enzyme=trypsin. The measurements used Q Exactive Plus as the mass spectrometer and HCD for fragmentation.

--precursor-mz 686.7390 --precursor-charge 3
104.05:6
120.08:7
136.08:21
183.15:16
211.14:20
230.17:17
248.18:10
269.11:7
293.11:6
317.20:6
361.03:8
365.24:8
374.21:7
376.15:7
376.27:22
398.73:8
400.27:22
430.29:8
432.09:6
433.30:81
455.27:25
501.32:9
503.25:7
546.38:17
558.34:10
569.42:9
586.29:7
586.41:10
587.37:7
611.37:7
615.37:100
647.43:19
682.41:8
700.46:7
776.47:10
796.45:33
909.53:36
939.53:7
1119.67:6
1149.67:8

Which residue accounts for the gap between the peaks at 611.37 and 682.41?
Difference 71.04, in line with alanine (A) (residue mass 71.04).

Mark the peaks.
y1 +K[TMT6plex] = 376.27; y2 +G = 433.30; y3 +L = 546.38; y4 +T = 647.43; y5 +E = 776.47; y6 +Y = 939.53; y8 +PL = 1149.67; b2 +[TMT6plex]-GI = 400.27; b5 +PGG = 611.37; b6 +A = 682.41; b7 +N = 796.45; b8 +L = 909.53; b10 +PL = 1119.67; internal-IP-CO = 183.15; internal-IP = 211.14; internal-YE = 293.11; internal-PLY = 374.21; internal-PLYE = 503.25; imm(Y) = 136.08; intact tag = 230.17

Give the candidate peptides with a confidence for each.
[TMT6plex]-GIPGGANLPLYETLGK[TMT6plex] (99%)

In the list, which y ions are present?
y1, y2, y3, y4, y5, y6 and y8.

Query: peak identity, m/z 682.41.
m/z 682.41 corresponds to b6, i.e. the first 6 residues (GIPGGA), charge 1+.

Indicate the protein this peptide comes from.
Acetolactate synthase (ilvB, A0ABX6NKT4), residues 31 to 46.

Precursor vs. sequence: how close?
theoretical_mz=686.7382; error=+1.2 ppm.